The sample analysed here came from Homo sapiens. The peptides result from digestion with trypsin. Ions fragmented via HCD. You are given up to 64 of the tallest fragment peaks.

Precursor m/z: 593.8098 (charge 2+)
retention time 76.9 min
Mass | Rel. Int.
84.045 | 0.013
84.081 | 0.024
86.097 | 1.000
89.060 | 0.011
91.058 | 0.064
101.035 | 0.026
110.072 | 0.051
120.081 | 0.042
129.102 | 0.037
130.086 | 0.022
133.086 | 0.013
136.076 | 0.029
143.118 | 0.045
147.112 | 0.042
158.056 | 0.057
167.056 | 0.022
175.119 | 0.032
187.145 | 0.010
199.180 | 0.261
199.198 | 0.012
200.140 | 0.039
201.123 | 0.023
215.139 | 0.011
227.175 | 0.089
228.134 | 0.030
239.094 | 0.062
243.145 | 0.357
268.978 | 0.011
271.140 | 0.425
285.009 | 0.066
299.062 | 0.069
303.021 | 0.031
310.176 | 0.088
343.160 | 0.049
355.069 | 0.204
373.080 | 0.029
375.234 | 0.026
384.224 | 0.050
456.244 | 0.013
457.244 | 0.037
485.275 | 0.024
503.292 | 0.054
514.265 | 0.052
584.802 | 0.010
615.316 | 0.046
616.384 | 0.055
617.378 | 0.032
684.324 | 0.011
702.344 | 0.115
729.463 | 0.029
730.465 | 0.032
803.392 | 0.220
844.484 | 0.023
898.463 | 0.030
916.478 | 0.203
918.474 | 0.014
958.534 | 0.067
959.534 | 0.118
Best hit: [Carbamyl]-GGILTSTGFYK
Reliability: firm
Mods: carbamylation on the N-terminus; Molecular formula: C54H83N13O17; Precursor error: +1.7 ppm; Explained intensity: 72%; Cleavages seen: 10 of 10; Protein match: AT-rich interactive domain-containing protein 2 (ARID2, Q68CP9); Location: 559-569; Species: Homo sapiens; Stretches of unproven order: none
Fragment assignments: {"imm. K-NH3": 84.081, "imm. L/I": 86.097, "b1": 101.035, "imm. F": 120.081, "y1-H2O": 129.102, "y1-NH3": 130.086, "imm. Y": 136.076, "y1": 147.112, "b2": 158.056, "int(LT-CO)": 187.145, "int(IL-CO)": 199.180, "int(LT)": 215.139, "int(IL)": 227.175, "a3": 243.145, "b3": 271.140, "y2": 310.176, "y6-NH3 2+": 343.160, "b4": 384.224, "y3": 457.244, "b5": 485.275, "y4": 514.265, "precursor-H2O 2+": 584.802, "y5": 615.316, "y6": 702.344, "y7": 803.392, "y8-H2O": 898.463, "y8": 916.478}